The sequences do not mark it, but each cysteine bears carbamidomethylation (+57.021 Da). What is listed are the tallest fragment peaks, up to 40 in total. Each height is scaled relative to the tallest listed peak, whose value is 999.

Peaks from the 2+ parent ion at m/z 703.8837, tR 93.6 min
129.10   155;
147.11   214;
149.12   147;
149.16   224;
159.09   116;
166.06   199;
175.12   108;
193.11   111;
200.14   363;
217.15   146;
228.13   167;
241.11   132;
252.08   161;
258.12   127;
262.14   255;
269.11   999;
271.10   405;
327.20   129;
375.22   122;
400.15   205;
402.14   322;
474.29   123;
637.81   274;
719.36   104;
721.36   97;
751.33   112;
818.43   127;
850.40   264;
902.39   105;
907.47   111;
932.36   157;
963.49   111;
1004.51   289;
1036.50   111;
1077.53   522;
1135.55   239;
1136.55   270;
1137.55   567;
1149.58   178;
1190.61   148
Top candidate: NLVEQHIQDIVV (80%); another sequence or form (20%)
Observed mass: 1405.753 Da
Peak labels: 200.14 (a2) | 217.15 (y2) | 228.13 (b2) | 327.20 (b3) | 721.36 (b6) | 1077.53 (b9) | 1190.61 (b10)

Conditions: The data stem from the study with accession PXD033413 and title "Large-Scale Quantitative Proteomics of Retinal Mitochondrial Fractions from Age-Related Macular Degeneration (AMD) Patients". The sample was obtained from Homo sapiens. Proteins were digested with trypsin. For these measurements the instrument was Orbitrap Fusion Lumos.